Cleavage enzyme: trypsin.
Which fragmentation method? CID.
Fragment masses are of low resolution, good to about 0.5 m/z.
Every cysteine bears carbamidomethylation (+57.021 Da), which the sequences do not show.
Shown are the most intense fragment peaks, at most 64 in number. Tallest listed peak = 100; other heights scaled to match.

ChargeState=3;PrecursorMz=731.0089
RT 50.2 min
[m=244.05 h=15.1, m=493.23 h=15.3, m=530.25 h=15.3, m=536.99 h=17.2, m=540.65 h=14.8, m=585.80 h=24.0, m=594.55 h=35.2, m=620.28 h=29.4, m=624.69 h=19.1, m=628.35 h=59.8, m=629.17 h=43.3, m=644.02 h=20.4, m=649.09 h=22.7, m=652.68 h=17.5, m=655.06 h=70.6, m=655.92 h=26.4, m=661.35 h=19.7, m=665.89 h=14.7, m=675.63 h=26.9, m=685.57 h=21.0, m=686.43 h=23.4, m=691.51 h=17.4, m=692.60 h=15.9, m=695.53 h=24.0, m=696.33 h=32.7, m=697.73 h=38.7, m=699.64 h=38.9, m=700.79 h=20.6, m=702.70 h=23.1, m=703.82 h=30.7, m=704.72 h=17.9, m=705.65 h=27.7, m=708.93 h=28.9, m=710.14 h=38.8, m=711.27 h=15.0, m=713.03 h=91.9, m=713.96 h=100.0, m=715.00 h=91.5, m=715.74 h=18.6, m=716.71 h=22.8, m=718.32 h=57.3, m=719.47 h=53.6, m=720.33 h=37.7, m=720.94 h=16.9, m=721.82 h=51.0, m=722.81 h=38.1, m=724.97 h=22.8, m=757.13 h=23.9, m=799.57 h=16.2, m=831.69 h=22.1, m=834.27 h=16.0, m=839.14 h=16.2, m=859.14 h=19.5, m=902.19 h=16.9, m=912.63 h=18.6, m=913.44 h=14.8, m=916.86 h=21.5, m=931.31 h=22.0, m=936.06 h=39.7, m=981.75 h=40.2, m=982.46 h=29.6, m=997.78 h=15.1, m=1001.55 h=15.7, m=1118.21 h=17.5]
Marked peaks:
530.25 → y4
628.35 → y10 2+
834.27 → y14 2+
931.31 → y16 2+
981.75 → y17 2+
655.06 → y17 3+
710.14 → b7
594.55 → b11 2+
831.69 → b15 2+
585.80 → b11-H2O 2+
711.27 → b7 13C
Likeliest peptide: VETGHADLIHDVQMDYYGK (confidence 99%)
PTMs: none | Molecular formula: C96H143N25O32S | Explained intensity: 19% | Bond coverage: 7 of 18 | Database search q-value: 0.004